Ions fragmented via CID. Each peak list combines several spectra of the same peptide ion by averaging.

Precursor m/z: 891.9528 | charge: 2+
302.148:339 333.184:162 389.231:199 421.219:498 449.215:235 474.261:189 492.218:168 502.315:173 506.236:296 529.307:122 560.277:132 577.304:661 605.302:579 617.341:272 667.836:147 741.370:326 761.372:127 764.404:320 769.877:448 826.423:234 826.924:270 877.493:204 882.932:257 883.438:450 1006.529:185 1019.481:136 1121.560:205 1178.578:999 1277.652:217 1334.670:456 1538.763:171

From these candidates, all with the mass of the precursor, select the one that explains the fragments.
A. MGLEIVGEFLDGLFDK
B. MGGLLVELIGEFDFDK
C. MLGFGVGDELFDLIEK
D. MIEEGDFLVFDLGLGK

Which one? C, MLGFGVGDELFDLIEK.

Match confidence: 0.99
Labelled peaks: 389.23 [y(3)]; 502.32 [y(4)]; 617.34 [y(5)]; 764.40 [y(6)]; 877.49 [y(7)]; 1006.53 [y(8)]; 1121.56 [y(9)]; 1178.58 [y(10)]; 1277.65 [y(11)]; 1334.67 [y(12)]; 667.84 [y(12)^2]; 741.37 [y(13)^2]; 1538.76 [y(14)]; 769.88 [y(14)^2]; 826.42 [y(15)^2]; 302.15 [b(3)]; 449.22 [b(4)]; 506.24 [b(5)]; 605.30 [b(6)]; 1019.48 [b(10)]; 761.37 [y(14)-17^2]; 421.22 [a(4)]; 577.30 [a(6)]; 882.93 [p-18^2]; 883.44 [p-17^2]; 826.92 [y(15)^2 iso1]